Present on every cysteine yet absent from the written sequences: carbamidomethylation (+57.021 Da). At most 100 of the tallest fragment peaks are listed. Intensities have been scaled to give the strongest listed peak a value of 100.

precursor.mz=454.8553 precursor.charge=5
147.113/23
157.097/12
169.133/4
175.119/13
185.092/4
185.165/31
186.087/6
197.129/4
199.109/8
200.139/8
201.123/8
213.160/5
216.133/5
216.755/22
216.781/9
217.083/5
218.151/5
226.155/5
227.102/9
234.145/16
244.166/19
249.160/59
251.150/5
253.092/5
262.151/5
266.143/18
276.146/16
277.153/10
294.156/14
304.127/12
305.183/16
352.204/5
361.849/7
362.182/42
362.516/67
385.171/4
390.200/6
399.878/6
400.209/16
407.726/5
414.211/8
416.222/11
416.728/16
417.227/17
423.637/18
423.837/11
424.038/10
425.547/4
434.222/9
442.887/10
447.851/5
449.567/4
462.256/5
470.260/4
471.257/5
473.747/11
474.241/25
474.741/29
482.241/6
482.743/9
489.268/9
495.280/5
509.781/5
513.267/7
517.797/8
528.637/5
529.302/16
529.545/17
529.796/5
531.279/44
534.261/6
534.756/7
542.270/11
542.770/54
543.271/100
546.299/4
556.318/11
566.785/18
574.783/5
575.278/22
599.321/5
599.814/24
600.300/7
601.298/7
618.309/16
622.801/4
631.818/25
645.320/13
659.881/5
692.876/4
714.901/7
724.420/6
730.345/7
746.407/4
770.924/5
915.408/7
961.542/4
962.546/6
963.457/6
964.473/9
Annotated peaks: 147.113: y1; 218.151: y2; 305.183: y3; 434.222: y4; 531.279: y5; 266.143: y5 2+; 471.257: y9 2+; 423.637: y19 5+; 157.097: b2; 294.156: b3; 770.924: b14 2+; 200.139: y2-H2O; 201.123: y2-NH3; 513.267: y5-H2O; 414.211: y8-NH3 2+; 462.256: y9-H2O 2+; 276.146: b3-H2O; 423.837: y19 5+ 13C; 424.038: y19 5+ 13C2
Likeliest peptide: GVHLRPVNQTARPNAKPESAK
Match confidence: very likely
Modifications: none
Calculated monoisotopic mass: 2269.2403 Da
Precursor error: -0.1 ppm
From protein: Shootin-1 (SHTN1, A0A3Q1MCX8)
Location: 421-441
Taxon: Bos taurus
Precursor neutral mass: 2269.240 Da

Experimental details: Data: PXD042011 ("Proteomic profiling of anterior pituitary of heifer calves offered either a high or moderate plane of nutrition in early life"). Sampled organism(s): Bos taurus. Experimental condition: material: anterior pituitary; time: 21 weeks of age. The digesting enzyme was trypsin. Acquisition: HCD on Q Exactive HF.